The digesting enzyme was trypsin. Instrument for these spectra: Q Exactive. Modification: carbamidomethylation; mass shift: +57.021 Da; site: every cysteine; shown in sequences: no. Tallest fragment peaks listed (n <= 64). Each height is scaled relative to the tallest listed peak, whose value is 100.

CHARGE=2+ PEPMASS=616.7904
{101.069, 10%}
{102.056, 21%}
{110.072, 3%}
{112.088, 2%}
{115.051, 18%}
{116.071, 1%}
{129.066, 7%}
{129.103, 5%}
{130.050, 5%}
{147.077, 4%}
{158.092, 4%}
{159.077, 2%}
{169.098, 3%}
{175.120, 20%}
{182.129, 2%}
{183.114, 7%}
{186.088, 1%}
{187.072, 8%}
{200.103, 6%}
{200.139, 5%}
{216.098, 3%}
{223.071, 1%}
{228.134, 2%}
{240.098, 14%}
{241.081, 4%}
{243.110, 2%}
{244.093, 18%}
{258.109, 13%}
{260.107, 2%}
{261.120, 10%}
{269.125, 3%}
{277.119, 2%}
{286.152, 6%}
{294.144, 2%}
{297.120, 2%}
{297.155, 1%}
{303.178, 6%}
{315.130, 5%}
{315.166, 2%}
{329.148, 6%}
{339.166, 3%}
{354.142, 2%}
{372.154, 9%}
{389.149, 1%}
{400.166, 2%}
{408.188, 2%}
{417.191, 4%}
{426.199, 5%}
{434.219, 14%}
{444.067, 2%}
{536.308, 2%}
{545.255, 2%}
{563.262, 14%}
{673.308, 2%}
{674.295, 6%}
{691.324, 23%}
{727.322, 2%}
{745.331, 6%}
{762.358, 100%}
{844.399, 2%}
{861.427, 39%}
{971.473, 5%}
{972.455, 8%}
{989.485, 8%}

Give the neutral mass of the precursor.
The m/z less the proton mass (1.00728), all multiplied by 2, is 1231.566 Da.

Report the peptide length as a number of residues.
Peptide length = 11 residues.

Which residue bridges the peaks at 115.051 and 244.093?
The distance between the peaks is 129.042, which fits the residue mass of glutamate (E), 129.043.

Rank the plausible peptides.
GGEQVAQEMQR - 99%

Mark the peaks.
immonium E	102.056
immonium R-NH3	112.088
b2	115.051
y1-NH3	158.092
internal GE-CO	159.077
y1	175.120
internal GE	187.072
internal AQ	200.103
internal QV-CO	200.139
a3	216.098
internal QV	228.134
internal EQ-H2O	240.098
b3	244.093
internal EQ	258.109
internal MQ	260.107
y2-NH3	286.152
internal GEQ-H2O	297.120
y2	303.178
internal GEQ	315.130
internal AQE	329.148
b4-H2O	354.142
b4	372.154
internal QEM	389.149
y3-NH3	417.191
y3	434.219
y4-H2O	545.255
y4	563.262
y5-H2O	673.308
y5-NH3	674.295
y5	691.324
y6-NH3	745.331
y6	762.358
y7-NH3	844.399
y7	861.427
y8-H2O	971.473
y8-NH3	972.455
y8	989.485

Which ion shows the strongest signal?
Assignment for m/z 762.358: y6, i.e. the last 6 residues (AQEMQR), charge 1+.

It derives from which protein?
Methyl-accepting chemotaxis protein (HMPREF9195_00042, A0AA87THI4, Treponema medium), residues 648 to 658.

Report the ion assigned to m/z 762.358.
For m/z 762.358, the assignment is y6: the last 6 residues (AQEMQR), charge 1+.